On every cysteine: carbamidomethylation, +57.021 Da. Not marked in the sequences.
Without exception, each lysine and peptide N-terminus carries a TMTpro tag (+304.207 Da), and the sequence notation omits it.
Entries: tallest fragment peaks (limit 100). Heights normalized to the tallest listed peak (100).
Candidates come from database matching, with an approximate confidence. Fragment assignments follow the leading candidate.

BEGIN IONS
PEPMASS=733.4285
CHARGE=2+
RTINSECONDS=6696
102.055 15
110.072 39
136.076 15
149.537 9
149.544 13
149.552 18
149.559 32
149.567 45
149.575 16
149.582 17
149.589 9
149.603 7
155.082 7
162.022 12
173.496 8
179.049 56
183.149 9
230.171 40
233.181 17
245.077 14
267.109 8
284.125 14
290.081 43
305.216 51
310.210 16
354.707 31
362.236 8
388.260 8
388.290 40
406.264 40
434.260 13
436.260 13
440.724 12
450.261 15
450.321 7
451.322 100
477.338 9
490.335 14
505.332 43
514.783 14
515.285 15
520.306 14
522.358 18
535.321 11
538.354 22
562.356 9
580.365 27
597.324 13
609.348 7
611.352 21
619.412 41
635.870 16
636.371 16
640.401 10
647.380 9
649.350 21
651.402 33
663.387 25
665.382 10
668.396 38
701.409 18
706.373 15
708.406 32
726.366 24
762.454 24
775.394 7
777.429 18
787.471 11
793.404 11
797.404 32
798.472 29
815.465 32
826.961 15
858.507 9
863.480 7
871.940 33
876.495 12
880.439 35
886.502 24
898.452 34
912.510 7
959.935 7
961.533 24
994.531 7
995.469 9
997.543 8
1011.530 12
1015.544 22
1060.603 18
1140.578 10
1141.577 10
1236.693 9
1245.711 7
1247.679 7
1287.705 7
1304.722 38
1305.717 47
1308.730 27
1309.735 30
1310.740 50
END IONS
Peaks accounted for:
* 451.322 = y(1)
* 580.365 = y(2)
* 651.402 = y(3)
* 798.472 = y(4)
* 961.533 = y(5)
* 1060.603 = y(6)
* 406.264 = b(1)
* 505.332 = b(2)
* 668.396 = b(3)
* 815.465 = b(4)
* 886.502 = b(5)
* 1015.544 = b(6)
* 562.356 = y(2)-18
* 997.543 = b(6)-18
* 477.338 = a(2)
* 640.401 = a(3)
* 787.471 = a(4)
* 858.507 = a(5)
* 102.055 = imm. E
* 136.076 = imm. Y
* 305.216 = intact tag
Rank 1: TVYFAEK
Estimated confidence: 0.99
Calculated mass: 1464.8474 Da
Precursor mass error: -3.4 ppm
Bonds covered: 6 of 6
Protein: Cysteine-rich protein 2 (Crip2, Q9DCT8)
Organism: Mus musculus
Observed mass: 1464.842 Da
Further peaks fit a co-eluting peptide: GSAEGSSDEEGKLVIDEPAK (4+), giving b(3) 520.306, y(2) 522.358, y(3) 619.412, b(4) 649.350, b(5) 706.373, b(6) 793.404, y(5) 863.480, b(7) 880.439, b(8) 995.469

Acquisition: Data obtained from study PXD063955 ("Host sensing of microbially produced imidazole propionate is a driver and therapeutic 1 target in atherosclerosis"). The sample was obtained from Mus musculus. Proteins were subjected to digestion with trypsin. The instrument was Orbitrap Fusion, and the fragmentation method was HCD.